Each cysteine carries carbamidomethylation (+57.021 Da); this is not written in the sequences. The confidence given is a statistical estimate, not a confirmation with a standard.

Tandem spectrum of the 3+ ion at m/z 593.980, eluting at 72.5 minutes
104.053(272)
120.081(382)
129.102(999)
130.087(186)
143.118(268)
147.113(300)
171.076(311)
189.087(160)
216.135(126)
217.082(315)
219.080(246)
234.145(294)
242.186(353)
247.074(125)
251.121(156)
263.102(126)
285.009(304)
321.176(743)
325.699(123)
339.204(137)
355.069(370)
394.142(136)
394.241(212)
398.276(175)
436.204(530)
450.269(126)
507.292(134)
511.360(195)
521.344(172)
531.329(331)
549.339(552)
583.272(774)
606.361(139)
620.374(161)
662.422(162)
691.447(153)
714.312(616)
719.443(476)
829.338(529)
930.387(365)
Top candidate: EPLKVLGITDMFDSSK
Match confidence: 0.99
Formula: C79H130N18O26S
Calculated monoisotopic mass: 1778.9124 Da
Cleavages seen: 8 of 15
Protein: Glia-derived nexin (SERPINE2, P07093)
Residues: 306-321
Organism: Homo sapiens
Observed mass: 1778.918 Da
Interpreted peaks:
104.053 → imm M
120.081 → imm F
129.102 → y1-18
130.087 → y1-17
147.113 → y1
189.087 → TD-28 internal
216.135 → y2-18
217.082 → TD internal
219.080 → DM-28 internal
234.145 → y2
242.186 → LK internal
247.074 → DM internal
263.102 → FD internal
321.176 → y3
394.142 → DMF internal
398.276 → KVLG internal
436.204 → y4
450.269 → b4-18
549.339 → b5-18
583.272 → y5
662.422 → b6-18
714.312 → y6
719.443 → b7-18
829.338 → y7
930.387 → y8

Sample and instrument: Derived from Homo sapiens. Sample conditions: material: cell culture supernatant; extract: secreted protein fraction; treatment: interleukin 1-beta; method: data-dependent LC-MS/MS, Q Exactive, label-free. The protease here was trypsin. Precursor fragmentation: HCD.